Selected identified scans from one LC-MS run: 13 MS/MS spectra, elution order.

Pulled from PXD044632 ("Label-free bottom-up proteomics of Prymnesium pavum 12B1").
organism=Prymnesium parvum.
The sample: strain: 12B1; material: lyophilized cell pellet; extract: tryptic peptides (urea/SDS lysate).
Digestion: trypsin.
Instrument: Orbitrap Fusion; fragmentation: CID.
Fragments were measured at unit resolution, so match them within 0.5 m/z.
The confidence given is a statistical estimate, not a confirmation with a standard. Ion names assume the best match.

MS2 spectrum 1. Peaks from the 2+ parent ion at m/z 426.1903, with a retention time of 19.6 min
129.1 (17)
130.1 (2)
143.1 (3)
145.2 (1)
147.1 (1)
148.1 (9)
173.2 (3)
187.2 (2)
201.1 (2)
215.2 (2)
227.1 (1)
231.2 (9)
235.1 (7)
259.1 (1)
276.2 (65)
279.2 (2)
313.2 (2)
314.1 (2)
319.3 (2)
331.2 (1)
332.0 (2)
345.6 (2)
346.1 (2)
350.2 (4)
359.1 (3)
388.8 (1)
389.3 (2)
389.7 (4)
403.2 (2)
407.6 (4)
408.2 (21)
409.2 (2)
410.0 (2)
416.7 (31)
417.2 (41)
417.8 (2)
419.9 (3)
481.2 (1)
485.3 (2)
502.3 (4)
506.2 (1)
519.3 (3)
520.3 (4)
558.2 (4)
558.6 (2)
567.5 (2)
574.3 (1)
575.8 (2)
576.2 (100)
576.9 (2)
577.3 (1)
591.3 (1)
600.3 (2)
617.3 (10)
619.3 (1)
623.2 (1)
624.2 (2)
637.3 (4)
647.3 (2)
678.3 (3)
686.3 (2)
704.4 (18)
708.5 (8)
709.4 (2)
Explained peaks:
y1: 148.1
y2: 235.1
y3: 350.2
y5: 576.2
b2: 276.2
b4: 502.3
b5: 617.3
y3-H2O: 332.0
y5-H2O: 558.2
y6 or b6: 704.4
precursor-H2O²⁺: 417.2
Peptide call: FKPEDSE
Confidence: good, 95%
Modified residues: none
Molecular formula: C37H54N8O15
Calculated mass: 850.3709 Da
Share of listed intensity explained: 59%

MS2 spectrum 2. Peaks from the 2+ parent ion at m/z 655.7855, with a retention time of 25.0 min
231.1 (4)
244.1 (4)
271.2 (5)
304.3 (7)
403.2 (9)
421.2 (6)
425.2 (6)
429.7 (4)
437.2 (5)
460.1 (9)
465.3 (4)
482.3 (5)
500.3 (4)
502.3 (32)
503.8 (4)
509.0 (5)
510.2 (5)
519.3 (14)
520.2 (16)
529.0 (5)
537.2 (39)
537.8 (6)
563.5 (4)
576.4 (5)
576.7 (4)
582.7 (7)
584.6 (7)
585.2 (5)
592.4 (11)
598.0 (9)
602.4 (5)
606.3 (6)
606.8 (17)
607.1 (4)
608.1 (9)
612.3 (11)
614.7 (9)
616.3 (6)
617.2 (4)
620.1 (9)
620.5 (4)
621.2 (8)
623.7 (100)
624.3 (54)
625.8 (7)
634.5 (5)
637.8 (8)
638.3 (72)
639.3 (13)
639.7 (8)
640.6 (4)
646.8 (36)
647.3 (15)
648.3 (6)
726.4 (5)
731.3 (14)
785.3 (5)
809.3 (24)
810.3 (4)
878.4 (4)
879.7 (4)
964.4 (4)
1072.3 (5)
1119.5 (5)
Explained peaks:
y2: 304.3
y3: 403.2
y4: 502.3
y6: 731.3
y7: 878.4
y8²⁺: 503.8
b6: 809.3
b9-NH3: 1119.5
precursor-H2O²⁺: 646.8
b6 isotope: 810.3
Peptide call: (ac)-M(ox)DKM(ox)NDVVER
Confidence: firm, 99%
Modified residues: acetylation on the N-terminus, oxidation on M1 and oxidation on M4
Molecular formula: C51H87N15O21S2
Calculated mass: 1309.5642 Da
Share of listed intensity explained: 19%

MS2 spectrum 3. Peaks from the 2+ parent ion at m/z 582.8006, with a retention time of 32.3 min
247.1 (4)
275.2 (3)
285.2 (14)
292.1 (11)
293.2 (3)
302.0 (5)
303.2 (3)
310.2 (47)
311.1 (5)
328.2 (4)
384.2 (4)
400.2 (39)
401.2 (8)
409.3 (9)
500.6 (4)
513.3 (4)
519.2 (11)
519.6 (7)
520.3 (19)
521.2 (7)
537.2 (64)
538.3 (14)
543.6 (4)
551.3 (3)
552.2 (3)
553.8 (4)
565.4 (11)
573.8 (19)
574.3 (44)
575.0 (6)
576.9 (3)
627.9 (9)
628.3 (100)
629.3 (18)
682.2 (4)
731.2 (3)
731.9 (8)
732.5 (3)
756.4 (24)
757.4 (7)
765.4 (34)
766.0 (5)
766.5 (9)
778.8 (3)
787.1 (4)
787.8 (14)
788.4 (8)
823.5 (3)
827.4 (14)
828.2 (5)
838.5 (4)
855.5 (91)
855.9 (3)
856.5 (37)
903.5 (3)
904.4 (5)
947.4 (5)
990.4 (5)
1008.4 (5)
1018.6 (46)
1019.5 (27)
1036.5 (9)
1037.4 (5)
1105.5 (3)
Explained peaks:
y2: 310.2
y3: 409.3
y4: 537.2
y6: 765.4
y8: 1008.4
b2: 285.2
b3: 400.2
b4: 513.3
b5: 628.3
b6: 756.4
b7: 855.5
b8: 1018.6
y4-NH3: 520.3
b7-NH3: 838.5
a7: 827.4
precursor-H2O²⁺: 573.8
b3 isotope: 401.2
y4-NH3 isotope: 521.2
y4 isotope: 538.3
b5 isotope: 629.3
b6 isotope: 757.4
b8 isotope: 1019.5
Peptide call: RQDLDQVYK
Confidence: firm, 99%
Modified residues: none
Molecular formula: C50H81N15O17
Calculated mass: 1163.5935 Da
Share of listed intensity explained: 68%

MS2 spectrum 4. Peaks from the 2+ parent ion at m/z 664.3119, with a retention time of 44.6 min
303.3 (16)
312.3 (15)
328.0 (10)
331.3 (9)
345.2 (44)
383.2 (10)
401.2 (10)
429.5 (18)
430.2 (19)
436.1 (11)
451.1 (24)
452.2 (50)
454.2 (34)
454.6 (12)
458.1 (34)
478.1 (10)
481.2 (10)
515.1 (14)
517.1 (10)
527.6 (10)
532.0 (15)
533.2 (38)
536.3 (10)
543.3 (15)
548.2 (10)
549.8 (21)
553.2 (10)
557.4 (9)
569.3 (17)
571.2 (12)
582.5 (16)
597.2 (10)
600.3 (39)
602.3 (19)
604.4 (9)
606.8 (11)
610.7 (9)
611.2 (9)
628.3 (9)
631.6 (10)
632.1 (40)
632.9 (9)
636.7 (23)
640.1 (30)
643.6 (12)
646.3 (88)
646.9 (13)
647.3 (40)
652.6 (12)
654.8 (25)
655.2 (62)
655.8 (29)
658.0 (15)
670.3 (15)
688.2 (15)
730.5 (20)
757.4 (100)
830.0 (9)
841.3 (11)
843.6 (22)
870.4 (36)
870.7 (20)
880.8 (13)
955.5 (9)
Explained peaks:
y2: 312.3
y3: 383.2
y4: 454.2
y5: 569.3
y6: 670.3
y7: 757.4
y8: 870.4
b3: 345.2
b4: 458.1
b5: 571.2
b3-NH3: 328.0
b5-H2O: 553.2
a4: 430.2
a5: 543.3
precursor-H2O²⁺: 655.2
Peptide call: DNDLLSTDAAHR
Confidence: firm, 99%
Modified residues: none
Molecular formula: C53H86N18O22
Calculated mass: 1326.6164 Da
Share of listed intensity explained: 32%

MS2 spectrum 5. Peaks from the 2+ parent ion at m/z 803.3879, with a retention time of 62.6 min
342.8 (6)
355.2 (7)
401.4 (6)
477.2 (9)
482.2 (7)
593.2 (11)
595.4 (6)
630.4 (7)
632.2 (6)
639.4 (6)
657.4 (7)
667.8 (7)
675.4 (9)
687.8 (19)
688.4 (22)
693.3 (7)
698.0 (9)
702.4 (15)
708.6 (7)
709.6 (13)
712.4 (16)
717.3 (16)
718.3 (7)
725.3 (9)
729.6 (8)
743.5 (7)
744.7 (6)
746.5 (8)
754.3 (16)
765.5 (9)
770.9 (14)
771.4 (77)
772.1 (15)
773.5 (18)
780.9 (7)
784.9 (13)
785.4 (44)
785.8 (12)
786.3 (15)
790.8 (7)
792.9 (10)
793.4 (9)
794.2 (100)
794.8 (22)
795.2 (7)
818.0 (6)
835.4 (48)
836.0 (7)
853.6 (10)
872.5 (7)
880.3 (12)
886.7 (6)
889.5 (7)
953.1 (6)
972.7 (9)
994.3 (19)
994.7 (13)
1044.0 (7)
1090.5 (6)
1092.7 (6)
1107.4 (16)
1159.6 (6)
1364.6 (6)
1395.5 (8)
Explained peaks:
y6: 630.4
y7: 717.3
y8: 880.3
y9: 994.3
y10: 1107.4
y12: 1364.6
b7: 889.5
y10-NH3: 1090.5
b4-NH3: 482.2
b5-NH3: 595.4
precursor-H2O²⁺: 794.2
y7 isotope: 718.3
Peptide call: QLEQLNYSADEAPK
Confidence: good, 90%
Modified residues: none
Molecular formula: C69H108N18O26
Calculated mass: 1604.7682 Da
Share of listed intensity explained: 24%

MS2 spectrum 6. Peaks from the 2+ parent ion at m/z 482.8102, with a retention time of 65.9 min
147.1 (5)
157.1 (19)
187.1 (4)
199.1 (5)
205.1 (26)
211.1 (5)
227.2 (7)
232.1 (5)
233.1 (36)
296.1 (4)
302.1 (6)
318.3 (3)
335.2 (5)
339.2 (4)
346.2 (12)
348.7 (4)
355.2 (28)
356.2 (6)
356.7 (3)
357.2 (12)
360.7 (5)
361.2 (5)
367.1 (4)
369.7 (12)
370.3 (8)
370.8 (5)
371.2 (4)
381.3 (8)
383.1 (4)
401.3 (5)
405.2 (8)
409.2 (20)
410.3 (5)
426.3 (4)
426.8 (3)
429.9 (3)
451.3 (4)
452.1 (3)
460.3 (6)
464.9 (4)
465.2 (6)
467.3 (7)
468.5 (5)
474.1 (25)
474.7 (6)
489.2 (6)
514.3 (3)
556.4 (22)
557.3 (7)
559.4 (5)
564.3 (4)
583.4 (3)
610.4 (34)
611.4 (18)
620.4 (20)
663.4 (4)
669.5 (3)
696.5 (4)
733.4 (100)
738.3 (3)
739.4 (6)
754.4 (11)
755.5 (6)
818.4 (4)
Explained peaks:
y1: 147.1
y3: 357.2
y5: 556.4
y6: 669.5
b3: 296.1
b4: 409.2
b8: 818.4
y3-H2O: 339.2
precursor-H2O²⁺: 474.1
b4 isotope: 410.3
y5 isotope: 557.3
Peptide call: (pyro)-QIALAKPLK
Confidence: good, 90%
Modified residues: cyclisation to pyroglutamate on the N-terminus
Molecular formula: C46H81N11O11
Calculated mass: 963.6117 Da
Share of listed intensity explained: 18%

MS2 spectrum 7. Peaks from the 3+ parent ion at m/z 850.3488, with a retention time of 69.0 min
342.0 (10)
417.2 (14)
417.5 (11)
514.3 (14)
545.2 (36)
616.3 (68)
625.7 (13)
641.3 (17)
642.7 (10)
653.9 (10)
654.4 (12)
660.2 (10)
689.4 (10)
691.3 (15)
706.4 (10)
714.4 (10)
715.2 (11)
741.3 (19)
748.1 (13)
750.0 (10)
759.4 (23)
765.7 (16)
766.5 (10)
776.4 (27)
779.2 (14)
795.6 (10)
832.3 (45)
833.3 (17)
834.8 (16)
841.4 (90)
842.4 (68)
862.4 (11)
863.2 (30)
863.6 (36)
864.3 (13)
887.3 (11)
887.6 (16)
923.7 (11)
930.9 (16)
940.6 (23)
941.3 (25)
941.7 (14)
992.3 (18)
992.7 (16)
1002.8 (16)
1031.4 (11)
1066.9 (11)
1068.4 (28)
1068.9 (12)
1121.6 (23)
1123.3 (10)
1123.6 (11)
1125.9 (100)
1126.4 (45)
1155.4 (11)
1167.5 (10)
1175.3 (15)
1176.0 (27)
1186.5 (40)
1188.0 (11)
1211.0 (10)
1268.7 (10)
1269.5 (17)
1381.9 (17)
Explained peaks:
y3: 417.2
y4: 545.2
y5: 616.3
y6: 776.4
y7: 863.6
y8: 992.3
y9: 1121.6
y10²⁺: 641.3
y12²⁺: 765.7
y14²⁺: 862.4
y15²⁺: 930.9
y17²⁺: 1068.4
y18²⁺: 1125.9
y19²⁺: 1176.0
y20²⁺: 1211.0
b7: 689.4
b11: 1167.5
b13²⁺: 715.2
b14²⁺: 779.2
b16²⁺: 887.6
b18²⁺: 1002.8
b19²⁺: 1066.9
b20²⁺: 1123.6
b21²⁺: 1188.0
y6-NH3: 759.4
b12-H2O²⁺: 625.7
b15-H2O²⁺: 834.8
Peptide call: GAAVDC(cam)DHPPFTC(cam)EESC(cam)AQLER
Confidence: firm, 99%
Modified residues: carbamidomethylation on C6, carbamidomethylation on C13 and carbamidomethylation on C17
Molecular formula: C103H157N31O39S3
Calculated mass: 2548.0417 Da
Share of listed intensity explained: 46%

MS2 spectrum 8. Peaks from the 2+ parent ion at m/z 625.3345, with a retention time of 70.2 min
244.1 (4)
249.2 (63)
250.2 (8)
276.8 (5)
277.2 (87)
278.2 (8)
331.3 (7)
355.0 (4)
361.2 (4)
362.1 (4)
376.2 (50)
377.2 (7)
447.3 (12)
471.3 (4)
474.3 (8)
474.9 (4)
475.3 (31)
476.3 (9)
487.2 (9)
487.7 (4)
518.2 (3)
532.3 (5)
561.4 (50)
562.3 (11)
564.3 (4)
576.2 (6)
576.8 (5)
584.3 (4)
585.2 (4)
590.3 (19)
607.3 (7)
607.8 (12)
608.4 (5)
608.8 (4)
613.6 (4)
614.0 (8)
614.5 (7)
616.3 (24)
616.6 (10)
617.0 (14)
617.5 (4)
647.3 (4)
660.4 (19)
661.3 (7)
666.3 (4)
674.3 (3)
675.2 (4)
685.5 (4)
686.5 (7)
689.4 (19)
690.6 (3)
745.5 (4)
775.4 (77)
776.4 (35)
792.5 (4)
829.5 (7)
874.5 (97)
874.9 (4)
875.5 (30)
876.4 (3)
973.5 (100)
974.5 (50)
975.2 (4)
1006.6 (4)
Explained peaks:
y3: 377.2
y5: 561.4
y6: 660.4
y7: 775.4
y8: 874.5
y9: 973.5
y9²⁺: 487.2
b2: 277.2
b3: 376.2
b4: 475.3
b5: 590.3
b6: 689.4
a2: 249.2
a4: 447.3
precursor-H2O²⁺: 616.3
b4 isotope: 476.3
y5 isotope: 562.3
y6 isotope: 661.3
y7 isotope: 776.4
Peptide call: YLVVDVPSTEK
Confidence: firm, 99%
Modified residues: none
Molecular formula: C57H92N12O19
Calculated mass: 1248.6602 Da
Share of listed intensity explained: 70%

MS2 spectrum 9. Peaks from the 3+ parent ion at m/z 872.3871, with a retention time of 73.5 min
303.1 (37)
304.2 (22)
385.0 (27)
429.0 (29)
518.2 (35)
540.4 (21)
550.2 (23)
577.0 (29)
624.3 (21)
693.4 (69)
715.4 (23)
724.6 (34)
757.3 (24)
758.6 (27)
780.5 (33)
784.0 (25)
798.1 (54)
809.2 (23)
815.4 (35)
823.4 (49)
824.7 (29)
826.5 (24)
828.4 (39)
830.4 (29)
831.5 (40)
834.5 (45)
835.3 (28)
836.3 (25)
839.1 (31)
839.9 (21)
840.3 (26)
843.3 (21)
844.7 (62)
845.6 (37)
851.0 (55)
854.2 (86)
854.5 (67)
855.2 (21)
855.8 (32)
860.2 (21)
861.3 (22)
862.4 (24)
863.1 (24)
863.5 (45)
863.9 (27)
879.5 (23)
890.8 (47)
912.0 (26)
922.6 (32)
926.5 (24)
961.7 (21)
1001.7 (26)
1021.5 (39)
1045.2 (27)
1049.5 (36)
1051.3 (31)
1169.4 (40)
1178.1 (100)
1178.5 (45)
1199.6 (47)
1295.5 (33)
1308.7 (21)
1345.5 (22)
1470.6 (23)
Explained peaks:
y8: 922.6
y9: 1051.3
y15²⁺: 798.1
y16²⁺: 862.4
y17²⁺: 890.8
y20²⁺: 1049.5
y22²⁺: 1178.1
b4: 518.2
b9: 1021.5
b17²⁺: 912.0
Peptide call: LM(ox)EQM(ox)GLGEGSGLTKEESEAMEAR
Confidence: good, 90%
Modified residues: oxidation on M2 and oxidation on M5
Molecular formula: C104H175N29O43S3
Calculated mass: 2614.1561 Da
Share of listed intensity explained: 19%

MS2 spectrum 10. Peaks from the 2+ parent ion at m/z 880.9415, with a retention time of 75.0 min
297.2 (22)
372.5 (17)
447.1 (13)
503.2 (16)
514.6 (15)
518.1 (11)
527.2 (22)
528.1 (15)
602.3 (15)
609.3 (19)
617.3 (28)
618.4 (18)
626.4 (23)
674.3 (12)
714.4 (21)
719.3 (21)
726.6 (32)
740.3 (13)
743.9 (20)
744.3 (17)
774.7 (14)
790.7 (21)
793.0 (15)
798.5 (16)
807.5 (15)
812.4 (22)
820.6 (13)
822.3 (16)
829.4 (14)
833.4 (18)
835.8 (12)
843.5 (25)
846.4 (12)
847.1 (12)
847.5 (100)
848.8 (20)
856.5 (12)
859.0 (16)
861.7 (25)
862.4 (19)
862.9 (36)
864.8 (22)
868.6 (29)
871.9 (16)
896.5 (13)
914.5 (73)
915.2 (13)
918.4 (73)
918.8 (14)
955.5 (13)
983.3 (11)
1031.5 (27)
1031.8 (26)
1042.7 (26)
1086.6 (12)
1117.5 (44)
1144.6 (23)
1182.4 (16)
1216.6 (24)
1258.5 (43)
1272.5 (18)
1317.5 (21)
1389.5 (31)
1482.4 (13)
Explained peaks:
y4: 503.2
y6: 719.3
y8: 847.5
y9: 918.4
y10: 1031.5
y11: 1144.6
y13: 1272.5
b7: 617.3
b9: 843.5
b10: 914.5
b12: 1042.7
b14: 1258.5
y8-H2O: 829.4
b10-H2O: 896.5
a6: 518.1
precursor-H2O²⁺: 871.9
Peptide call: AAVSC(cam)GAILAGATDEQVK
Confidence: firm, 99%
Modified residues: carbamidomethylation on C5
Molecular formula: C73H125N21O27S
Calculated mass: 1759.8774 Da
Share of listed intensity explained: 37%

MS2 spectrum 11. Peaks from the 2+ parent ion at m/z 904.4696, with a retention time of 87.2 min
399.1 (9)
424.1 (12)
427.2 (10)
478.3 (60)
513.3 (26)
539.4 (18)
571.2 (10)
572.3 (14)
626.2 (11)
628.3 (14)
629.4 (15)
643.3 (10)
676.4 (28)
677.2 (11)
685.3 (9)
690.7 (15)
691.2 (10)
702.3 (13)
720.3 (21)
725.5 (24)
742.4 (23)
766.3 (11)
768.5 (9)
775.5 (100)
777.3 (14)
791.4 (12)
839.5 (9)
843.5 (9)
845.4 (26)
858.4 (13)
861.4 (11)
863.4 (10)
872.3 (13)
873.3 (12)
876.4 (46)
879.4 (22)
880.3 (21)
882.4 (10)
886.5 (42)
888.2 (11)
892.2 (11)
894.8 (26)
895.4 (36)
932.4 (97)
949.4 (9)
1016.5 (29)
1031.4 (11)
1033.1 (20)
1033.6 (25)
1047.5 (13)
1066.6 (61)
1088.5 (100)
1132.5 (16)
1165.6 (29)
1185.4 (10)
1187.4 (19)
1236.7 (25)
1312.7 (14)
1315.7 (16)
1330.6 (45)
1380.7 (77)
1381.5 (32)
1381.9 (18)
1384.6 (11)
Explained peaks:
y4: 478.3
y7: 775.5
y9: 1066.6
y10: 1165.6
y11: 1236.7
y14²⁺: 791.4
b5: 572.3
b6: 643.3
b7: 742.4
b9: 1033.6
b12: 1330.6
b6-NH3: 626.2
b9-NH3: 1016.5
b12-H2O: 1312.7
precursor-H2O²⁺: 895.4
Peptide call: LLC(cam)NAAVYQPSLPYAK
Confidence: good, 90%
Modified residues: carbamidomethylation on C3
Molecular formula: C83H130N20O23S
Calculated mass: 1806.9338 Da
Share of listed intensity explained: 33%

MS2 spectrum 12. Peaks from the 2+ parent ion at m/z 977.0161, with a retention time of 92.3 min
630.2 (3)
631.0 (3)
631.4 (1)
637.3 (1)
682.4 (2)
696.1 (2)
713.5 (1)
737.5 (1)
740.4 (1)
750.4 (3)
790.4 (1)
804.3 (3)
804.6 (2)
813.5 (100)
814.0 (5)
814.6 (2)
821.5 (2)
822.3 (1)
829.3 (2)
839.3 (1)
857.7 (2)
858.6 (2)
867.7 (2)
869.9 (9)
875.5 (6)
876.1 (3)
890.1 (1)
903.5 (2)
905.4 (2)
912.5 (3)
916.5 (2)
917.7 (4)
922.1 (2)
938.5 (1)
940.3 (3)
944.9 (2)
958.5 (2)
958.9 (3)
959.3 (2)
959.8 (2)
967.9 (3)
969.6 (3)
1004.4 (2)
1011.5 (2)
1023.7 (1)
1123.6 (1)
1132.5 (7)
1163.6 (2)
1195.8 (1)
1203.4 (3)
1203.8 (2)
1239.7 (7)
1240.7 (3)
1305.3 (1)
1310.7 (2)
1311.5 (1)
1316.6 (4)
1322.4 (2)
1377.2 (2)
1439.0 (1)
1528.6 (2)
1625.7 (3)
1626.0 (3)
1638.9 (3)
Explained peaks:
y10: 912.5
y11: 969.6
y12: 1132.5
y13: 1203.4
y14: 1316.6
y16: 1528.6
y17: 1625.7
y17²⁺: 813.5
y18²⁺: 869.9
b7: 750.4
b17: 1638.9
precursor-H2O²⁺: 967.9
Peptide call: LTIPPDLAYGDGGTGPIPAK
Confidence: firm, 99%
Modified residues: none
Molecular formula: C89H141N21O28
Calculated mass: 1952.0255 Da
Share of listed intensity explained: 56%

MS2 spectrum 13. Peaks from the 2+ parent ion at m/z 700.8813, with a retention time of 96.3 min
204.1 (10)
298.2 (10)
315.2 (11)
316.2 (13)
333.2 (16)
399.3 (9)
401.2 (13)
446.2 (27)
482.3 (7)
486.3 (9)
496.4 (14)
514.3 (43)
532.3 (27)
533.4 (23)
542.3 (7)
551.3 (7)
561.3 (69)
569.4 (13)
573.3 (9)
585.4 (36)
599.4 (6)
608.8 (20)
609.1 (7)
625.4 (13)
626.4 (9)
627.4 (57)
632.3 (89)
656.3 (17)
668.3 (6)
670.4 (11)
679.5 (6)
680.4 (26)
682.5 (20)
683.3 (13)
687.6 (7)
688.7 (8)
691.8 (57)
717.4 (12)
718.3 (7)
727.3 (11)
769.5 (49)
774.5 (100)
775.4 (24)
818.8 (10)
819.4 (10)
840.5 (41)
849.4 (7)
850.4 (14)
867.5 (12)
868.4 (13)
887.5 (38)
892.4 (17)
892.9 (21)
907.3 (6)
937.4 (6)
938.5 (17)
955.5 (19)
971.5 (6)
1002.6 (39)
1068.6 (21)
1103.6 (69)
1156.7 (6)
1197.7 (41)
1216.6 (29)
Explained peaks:
y2: 204.1
y3: 333.2
y4: 446.2
y5: 561.3
y6: 632.3
y8: 774.5
y9: 887.5
y10: 1002.6
y11: 1103.6
y12: 1216.6
y12²⁺: 608.8
b3: 298.2
b4: 399.3
b5: 514.3
b6: 627.4
b8: 769.5
b9: 840.5
b10: 955.5
b11: 1068.6
b12: 1197.7
y3-H2O: 315.2
y3-NH3: 316.2
b5-H2O: 496.4
b7-H2O: 680.4
b10-H2O: 937.4
a5: 486.3
a6: 599.4
a7: 670.4
precursor-H2O²⁺: 691.8
y8 isotope: 775.4
Peptide call: LAITDLAAADIEGK
Confidence: firm, 99%
Modified residues: none
Molecular formula: C61H105N15O22
Calculated mass: 1399.7559 Da
Share of listed intensity explained: 70%